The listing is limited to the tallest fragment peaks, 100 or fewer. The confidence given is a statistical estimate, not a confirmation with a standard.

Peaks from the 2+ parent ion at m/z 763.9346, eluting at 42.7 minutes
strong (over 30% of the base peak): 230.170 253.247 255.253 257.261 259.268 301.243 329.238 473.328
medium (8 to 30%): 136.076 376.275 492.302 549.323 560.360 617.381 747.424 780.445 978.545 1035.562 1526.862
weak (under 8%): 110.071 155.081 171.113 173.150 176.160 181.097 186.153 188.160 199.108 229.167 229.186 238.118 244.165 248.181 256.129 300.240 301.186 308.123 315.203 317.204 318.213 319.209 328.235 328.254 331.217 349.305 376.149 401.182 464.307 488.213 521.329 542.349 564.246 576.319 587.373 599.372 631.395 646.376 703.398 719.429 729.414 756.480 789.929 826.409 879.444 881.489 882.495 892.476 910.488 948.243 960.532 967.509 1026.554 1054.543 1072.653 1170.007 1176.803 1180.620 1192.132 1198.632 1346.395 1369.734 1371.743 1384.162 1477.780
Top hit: [TMT6plex]-VYGPTYGSPK[TMT6plex]
ID confidence: almost certain, 99%
PTMs: a TMT 6/10/11-plex tag on the N-terminus and a TMT 6/10/11-plex tag on K10; Chemical formula: C66[13C]8H113N13[15N]2O19; Error: +0.0 ppm; Matched intensity: 55%; Bonds covered: 9 of 9; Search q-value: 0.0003; Source protein: glutathione transferase (KIW84_055426, A0A9D5AFS8)
Fragment ions:
230.170  tag ion
473.328  y2
329.238  b1
301.243  a1
492.302  b2
617.381  y4
549.323  b3
1526.862  prec
780.445  y5
376.275  y1
1035.562  y8
136.076  Imm-Y
560.360  y3
747.424  b5
978.545  y7
1198.632  y9
464.307  a2
882.495  a6
967.509  b7
719.429  a5
1054.543  b8
910.488  b6
256.129  internal GPT
729.414  b5-18
238.118  internal GPT-18
881.489  y6
599.372  y4-18
1180.620  y9-18
542.349  y3-18
892.476  b6-18
960.532  y7-18
646.376  b4
521.329  a3
308.123  internal YGS

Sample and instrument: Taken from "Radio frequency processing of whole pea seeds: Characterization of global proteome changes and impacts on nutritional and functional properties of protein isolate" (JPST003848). Species: Lathyrus oleraceus subsp. oleraceus. Digestion enzyme: trypsin. For these measurements the instrument was Q Exactive.